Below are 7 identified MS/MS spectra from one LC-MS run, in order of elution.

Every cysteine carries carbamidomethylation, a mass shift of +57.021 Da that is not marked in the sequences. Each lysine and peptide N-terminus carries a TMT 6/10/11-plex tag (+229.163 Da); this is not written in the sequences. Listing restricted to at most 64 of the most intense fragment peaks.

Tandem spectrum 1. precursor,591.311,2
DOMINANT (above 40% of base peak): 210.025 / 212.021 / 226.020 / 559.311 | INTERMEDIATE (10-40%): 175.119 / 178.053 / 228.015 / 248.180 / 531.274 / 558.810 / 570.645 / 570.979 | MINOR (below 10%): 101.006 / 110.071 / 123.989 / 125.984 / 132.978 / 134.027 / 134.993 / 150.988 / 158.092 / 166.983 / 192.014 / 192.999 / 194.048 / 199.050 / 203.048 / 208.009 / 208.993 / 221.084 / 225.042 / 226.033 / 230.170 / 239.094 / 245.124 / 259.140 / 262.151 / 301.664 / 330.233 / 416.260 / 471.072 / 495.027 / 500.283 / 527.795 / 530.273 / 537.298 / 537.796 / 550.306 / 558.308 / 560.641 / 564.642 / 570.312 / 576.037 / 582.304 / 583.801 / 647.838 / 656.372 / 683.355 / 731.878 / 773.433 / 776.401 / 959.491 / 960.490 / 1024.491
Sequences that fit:
  GNTLSAM(+15.99)SR: 0.90
Formula: C44[13C]4H85N14[15N]O17S | Matched intensity: 22%
Peak assignments:
ion	m/z
y1-NH3+	158.092
y1+	175.119
tag ion	230.170
y2-NH3+	245.124
y2+	262.151
precursor-CH4SO++	559.311
precursor-H2O++	582.304
b6+	773.433

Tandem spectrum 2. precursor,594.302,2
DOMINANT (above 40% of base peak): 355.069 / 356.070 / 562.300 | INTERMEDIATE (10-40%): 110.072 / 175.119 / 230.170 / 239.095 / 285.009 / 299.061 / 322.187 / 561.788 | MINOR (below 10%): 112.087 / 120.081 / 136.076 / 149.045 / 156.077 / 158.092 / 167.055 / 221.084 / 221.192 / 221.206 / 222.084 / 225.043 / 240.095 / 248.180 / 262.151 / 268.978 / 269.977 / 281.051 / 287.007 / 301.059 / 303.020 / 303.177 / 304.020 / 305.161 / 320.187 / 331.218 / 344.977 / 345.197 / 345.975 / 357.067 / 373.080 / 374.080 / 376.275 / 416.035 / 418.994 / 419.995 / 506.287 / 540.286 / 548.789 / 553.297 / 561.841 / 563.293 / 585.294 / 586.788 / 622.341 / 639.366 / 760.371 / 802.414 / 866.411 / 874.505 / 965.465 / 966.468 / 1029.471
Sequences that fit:
  TAM(+15.99)STEFR: 0.90
Formula: C47[13C]4H83N12[15N]O17S | Matched intensity: 31% | From protein: Uncharacterized protein (DQK91_05070, A0A6P1ZL32)
Peak assignments:
ion	m/z
immonium R-NH3	112.087
immonium F	120.081
y1-NH3+	158.092
y1+	175.119
tag ion	230.170
y2-NH3+	305.161
y2+	322.187
b1+	331.218
precursor-CH4SO++	562.300
precursor-H2O++	585.294
b6-CH4SO+	802.414
b6+	866.411

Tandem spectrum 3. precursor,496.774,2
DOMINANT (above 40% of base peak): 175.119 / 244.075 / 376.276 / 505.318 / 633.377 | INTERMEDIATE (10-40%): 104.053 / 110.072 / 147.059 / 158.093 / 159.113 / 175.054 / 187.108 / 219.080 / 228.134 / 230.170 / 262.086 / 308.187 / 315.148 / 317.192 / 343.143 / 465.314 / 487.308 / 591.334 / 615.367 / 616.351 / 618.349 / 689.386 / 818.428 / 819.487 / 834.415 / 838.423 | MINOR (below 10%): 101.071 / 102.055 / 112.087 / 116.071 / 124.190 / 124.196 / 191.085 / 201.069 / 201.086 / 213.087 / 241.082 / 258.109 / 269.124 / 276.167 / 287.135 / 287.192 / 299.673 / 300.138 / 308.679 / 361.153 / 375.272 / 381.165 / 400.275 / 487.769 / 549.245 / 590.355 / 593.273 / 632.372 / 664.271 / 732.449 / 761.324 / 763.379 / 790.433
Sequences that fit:
  GLSMAER: 0.98
Formula: C38[13C]4H74N11[15N]O13S | Matched intensity: 26% | From protein: CoA protein activase (DQK91_20115, A0A6P1ZAP5)
Peak assignments:
ion	m/z
immonium E	102.055
immonium M	104.053
immonium R-NH3	112.087
y1-NH3+	158.093
y1+	175.119
tag ion	230.170
y2-NH3+	287.135
b1+	287.192
b2+	400.275
b3+	487.308
precursor-H2O++	487.769
a4+	590.355
y5+	593.273
b4+	618.349
b5+	689.386
a6+	790.433
b6+	818.428

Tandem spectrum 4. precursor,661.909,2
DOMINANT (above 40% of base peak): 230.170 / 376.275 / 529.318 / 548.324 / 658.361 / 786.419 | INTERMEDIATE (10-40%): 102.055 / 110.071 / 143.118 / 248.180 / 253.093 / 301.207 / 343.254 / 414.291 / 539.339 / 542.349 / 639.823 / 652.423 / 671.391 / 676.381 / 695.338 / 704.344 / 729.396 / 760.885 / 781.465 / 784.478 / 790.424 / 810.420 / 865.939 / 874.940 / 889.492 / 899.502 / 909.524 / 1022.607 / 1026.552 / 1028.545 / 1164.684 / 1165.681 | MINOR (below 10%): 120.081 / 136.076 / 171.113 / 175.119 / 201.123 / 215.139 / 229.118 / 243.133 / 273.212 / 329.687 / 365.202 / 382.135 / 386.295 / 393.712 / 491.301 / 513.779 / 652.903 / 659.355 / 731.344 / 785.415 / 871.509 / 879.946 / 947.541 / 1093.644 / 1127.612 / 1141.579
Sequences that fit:
  AIQELYK: 0.99
Formula: C56[13C]8H105N11[15N]2O16 | Matched intensity: 34% | From protein: Formate dehydrogenase-N subunit alpha (fdnG, A0A6P1ZH23)
Peak assignments:
ion	m/z
immonium E	102.055
immonium Y	136.076
tag ion	230.170
a1+	273.212
b1+	301.207
y1+	376.275
a2+	386.295
b2+	414.291
y2+	539.339
b3+	542.349
y3+	652.423
precursor-H2O++	652.903
b4+	671.391
y4+	781.465
b5+	784.478
y5+	909.524
b6+	947.541
y6+	1022.607

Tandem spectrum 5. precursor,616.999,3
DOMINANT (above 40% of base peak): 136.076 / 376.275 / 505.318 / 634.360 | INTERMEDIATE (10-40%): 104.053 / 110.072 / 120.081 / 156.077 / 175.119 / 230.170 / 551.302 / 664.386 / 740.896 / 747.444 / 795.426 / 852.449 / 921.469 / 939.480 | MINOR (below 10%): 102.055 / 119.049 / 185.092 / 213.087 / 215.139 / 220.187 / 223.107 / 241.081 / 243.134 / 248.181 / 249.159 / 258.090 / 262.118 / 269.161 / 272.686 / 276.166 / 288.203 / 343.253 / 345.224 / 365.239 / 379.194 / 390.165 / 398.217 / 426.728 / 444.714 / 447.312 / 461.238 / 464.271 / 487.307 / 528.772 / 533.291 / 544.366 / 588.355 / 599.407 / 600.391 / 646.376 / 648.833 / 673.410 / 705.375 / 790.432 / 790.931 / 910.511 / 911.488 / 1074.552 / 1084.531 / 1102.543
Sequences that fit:
  YASLMGSYIEEK: 0.99
Formula: C78[13C]8H135N15[15N]2O25S | Matched intensity: 70% | From protein: Large ribosomal subunit protein uL10 (rplJ, A0ABX6NLF8)
Peak assignments:
ion	m/z
immonium E	102.055
immonium M	104.053
immonium Y	136.076
internal IE-CO	215.139
tag ion	230.170
internal IE	243.134
a1+	365.239
y1+	376.275
b2+	464.271
y2-H2O+	487.307
y2+	505.318
b3-H2O+	533.291
b3+	551.302
y3+	634.360
b4-H2O+	646.376
b4+	664.386
y4+	747.444
b5+	795.426
b6+	852.449
y5+	910.511
a7+	911.488
b7-H2O+	921.469
b7+	939.480
a8+	1074.552
b8-H2O+	1084.531
b8+	1102.543

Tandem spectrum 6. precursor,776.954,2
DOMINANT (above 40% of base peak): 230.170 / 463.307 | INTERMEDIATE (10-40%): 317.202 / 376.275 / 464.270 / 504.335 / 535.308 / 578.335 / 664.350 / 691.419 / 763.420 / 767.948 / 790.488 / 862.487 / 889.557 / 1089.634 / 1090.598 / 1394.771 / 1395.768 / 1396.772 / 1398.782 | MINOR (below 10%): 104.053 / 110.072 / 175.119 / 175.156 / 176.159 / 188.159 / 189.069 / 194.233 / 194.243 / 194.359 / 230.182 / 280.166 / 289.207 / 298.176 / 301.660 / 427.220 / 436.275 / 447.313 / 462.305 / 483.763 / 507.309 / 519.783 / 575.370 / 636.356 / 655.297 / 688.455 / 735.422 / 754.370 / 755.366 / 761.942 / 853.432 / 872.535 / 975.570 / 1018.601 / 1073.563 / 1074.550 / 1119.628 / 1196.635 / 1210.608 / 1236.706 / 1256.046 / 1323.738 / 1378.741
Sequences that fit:
  SFAEVVLDSK: 0.99
Formula: C65[13C]8H119N13[15N]2O21 | Matched intensity: 73%
Peak assignments:
ion	m/z
tag ion	230.170
a1+	289.207
b1+	317.202
y1+	376.275
a2+	436.275
y2+	463.307
b2+	464.270
a3+	507.309
b3+	535.308
y3+	578.335
a4+	636.356
b4+	664.350
y4+	691.419
a5+	735.422
b5+	763.420
precursor-H2O++	767.948
y5+	790.488
b6+	862.487
y6-NH3+	872.535
y6+	889.557
b7+	975.570
y7+	1018.601
y8+	1089.634
b8+	1090.598
y9+	1236.706
Likely co-fragmented peptide: YDM(+15.99)VVLATGMQPSLAGAK [z=3] - y2+ 447.313, y3+ 504.335, y4+ 575.370, b3+ 655.297, y5+ 688.455, b5+ 853.432

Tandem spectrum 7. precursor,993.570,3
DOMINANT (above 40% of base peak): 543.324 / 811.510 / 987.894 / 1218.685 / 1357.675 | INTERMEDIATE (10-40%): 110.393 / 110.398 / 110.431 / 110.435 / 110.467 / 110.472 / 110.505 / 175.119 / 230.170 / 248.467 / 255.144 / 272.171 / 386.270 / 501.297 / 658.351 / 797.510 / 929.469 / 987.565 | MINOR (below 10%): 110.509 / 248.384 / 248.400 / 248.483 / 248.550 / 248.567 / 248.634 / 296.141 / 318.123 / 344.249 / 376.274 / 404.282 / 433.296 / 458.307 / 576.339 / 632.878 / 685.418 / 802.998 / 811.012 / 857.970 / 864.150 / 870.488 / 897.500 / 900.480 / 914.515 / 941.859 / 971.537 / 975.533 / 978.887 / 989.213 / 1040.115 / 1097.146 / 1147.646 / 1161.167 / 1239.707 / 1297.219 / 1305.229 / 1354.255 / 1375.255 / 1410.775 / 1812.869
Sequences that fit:
  RDALPALANLKPTCVLEDATVPR: 0.99
Formula: C125[13C]8H226N34[15N]2O38S | Matched intensity: 62% | From protein: FAD-binding protein (DQK91_10490, A0A6P1ZFW2)
Peak assignments:
ion	m/z
y1+	175.119
tag ion	230.170
y2-NH3+	255.144
y2+	272.171
b1+	386.270
b2+	501.297
y5+	543.324
b9++	576.339
b10++	632.878
y6+	658.351
b4+	685.418
b11-NH3++	802.998
b11++	811.510
y13++	857.970
y8+	900.480
y14++	914.515
y15++	971.537
precursor-H2O+++	987.565
precursor-NH3+++	987.894
b15++	1040.115
y19++	1147.646
b17++	1161.167
b18++	1218.685
y21++	1239.707
y22++	1297.219
b21++	1354.255
y12+	1357.675

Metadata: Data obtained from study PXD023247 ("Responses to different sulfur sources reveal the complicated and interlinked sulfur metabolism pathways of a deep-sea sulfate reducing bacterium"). The sample analysed here came from Oceanidesulfovibrio marinus. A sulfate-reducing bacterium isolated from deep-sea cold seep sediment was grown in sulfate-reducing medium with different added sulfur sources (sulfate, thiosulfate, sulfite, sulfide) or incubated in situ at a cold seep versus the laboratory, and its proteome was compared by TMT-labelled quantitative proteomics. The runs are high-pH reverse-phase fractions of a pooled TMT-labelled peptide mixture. The sample: run type: fraction series; strain: CS1; material: cells. The digestion used trypsin. Instrument: Q Exactive Plus; fragmentation: HCD.